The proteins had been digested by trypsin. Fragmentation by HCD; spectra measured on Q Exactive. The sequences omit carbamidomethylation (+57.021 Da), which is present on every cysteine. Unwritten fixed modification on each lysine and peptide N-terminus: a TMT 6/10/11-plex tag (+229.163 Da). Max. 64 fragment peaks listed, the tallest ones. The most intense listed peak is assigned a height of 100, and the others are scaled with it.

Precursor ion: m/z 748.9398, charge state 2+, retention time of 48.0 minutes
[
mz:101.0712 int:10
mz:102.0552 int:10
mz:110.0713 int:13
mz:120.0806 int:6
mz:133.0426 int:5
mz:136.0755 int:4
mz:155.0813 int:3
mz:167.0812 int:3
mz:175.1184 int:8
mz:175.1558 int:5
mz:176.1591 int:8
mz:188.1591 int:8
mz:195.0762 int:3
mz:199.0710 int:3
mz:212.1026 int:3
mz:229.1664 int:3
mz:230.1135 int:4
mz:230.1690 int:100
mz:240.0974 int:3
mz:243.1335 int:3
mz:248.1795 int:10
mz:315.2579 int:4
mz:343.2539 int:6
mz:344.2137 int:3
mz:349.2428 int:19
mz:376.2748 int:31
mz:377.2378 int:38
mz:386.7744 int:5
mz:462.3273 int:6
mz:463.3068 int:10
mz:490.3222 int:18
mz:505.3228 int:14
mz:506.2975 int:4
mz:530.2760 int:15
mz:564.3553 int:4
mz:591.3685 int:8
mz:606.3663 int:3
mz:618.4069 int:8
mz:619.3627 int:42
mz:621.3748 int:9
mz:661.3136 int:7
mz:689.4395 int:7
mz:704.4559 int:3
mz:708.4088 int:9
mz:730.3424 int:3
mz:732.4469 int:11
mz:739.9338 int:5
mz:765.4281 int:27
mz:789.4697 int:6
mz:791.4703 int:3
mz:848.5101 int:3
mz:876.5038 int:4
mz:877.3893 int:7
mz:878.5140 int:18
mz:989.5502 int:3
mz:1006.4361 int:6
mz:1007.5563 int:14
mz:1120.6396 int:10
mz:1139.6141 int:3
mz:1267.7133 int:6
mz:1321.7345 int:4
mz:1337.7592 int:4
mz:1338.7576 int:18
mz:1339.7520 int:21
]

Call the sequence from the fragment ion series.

For the precursor at m/z 748.9398 in charge state 2+, the neutral mass is 1495.865 Da.

Starting from water plus a proton (19.018), the y series reads from the C-terminus:
y1 376.2748: +357.2570 = K(+229.16)
y2 463.3068: +87.0320 = S
y3 564.3553: +101.0485 = T
y4 621.3748: +57.0195 = G
y5 708.4088: +87.0340 = S
y6 765.4281: +57.0193 = G
y7 878.5140: +113.0859 = L/I
y8 1007.5563: +129.0423 = E
y9 1120.6396: +113.0833 = L/I
Beyond the last y ion, up to the whole peptide (MH+): 376.23 = F with the terminal +229.16

b ladder as read from the N-terminus, with a proton (1.007) as the base:
b1 377.2378: +376.2305 = F with the terminal +229.16
b2 490.3222: +113.0844 = L/I
b3 619.3627: +129.0405 = E
b4 732.4469: +113.0842 = L/I
b5 789.4697: +57.0228 = G
b6 876.5038: +87.0341 = S

Spectrum assigned to FIEIGSGTSK (calc. 1495.865 Da). Caveat: nothing in these steps tells L from I.

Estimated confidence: 0.99
Peak identities: y1 at 376.27, y2 at 463.31, y3 at 564.36, y4 at 621.37, y5 at 708.41, y6 at 765.43, y7 at 878.51, y8 at 1007.56, y9 at 1120.64, b1 at 377.24, b2 at 490.32, b3 at 619.36, b4 at 732.45, b5 at 789.47, b6 at 876.50, y8-18 at 989.55, a1 at 349.24, a2 at 462.33, a3 at 591.37, a4 at 704.46, a6 at 848.51, p-18^2+ at 739.93, IE internal at 243.13, immonium E at 102.06, immonium F at 120.08, whole tag at 230.17